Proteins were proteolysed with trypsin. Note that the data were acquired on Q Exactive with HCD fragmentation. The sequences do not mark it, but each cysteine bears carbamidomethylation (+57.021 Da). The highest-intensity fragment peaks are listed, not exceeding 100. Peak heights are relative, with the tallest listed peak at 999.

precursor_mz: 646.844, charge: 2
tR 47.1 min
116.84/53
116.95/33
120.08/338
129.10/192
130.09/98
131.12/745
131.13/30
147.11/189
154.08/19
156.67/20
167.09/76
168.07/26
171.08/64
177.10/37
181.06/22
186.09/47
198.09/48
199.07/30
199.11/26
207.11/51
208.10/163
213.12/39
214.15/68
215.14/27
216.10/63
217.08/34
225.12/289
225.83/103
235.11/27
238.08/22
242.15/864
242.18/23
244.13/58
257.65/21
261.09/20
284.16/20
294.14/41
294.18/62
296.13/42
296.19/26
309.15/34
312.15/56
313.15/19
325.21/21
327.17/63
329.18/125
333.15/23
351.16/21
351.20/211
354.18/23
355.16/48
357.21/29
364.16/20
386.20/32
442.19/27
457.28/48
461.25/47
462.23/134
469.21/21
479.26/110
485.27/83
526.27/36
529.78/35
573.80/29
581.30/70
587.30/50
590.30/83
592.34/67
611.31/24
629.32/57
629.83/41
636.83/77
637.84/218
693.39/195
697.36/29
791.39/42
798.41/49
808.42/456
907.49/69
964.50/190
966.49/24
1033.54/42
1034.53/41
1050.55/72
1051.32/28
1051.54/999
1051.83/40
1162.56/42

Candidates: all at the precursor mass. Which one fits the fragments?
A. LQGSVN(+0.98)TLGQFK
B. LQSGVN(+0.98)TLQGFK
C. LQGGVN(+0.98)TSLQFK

Option B. Count of matched b and y ions: 13 for A, 16 for B and 6 for C.

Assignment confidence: 99%
Explained peaks:
y1 +K: 147.11
y2 +F: 294.18
y3 +G: 351.20
y4 +Q: 479.26
y5 +L: 592.34
y6 +T: 693.39
y7 +N(+0.98): 808.42
y8 +V: 907.49
y9 +G: 964.50
y10 +S: 1051.54
y10²⁺: 526.27
y11²⁺ +Q: 590.30
b2 +LQ: 242.15
b3 +S: 329.18
b4 +G: 386.20
b5 +V: 485.27
y1-H2O: 129.10
y1-NH3: 130.09
y4-H2O: 461.25
y4-NH3: 462.23
y7-NH3: 791.39
y10-H2O: 1033.54
y10-NH3: 1034.53
y11-NH3: 1162.56
y11-H2O²⁺: 581.30
b2-NH3: 225.12
b3-NH3: 312.15
a2: 214.15
a5: 457.28
parent-H2O²⁺: 637.84
int. QG: 186.09
int. QS-H2O: 198.09
int. N(+0.98)T-H2O: 199.07
int. TL: 215.14
int. QS: 216.10
int. N(+0.98)T: 217.08
int. SGV: 244.13
int. QGF: 333.15
imm(F): 120.08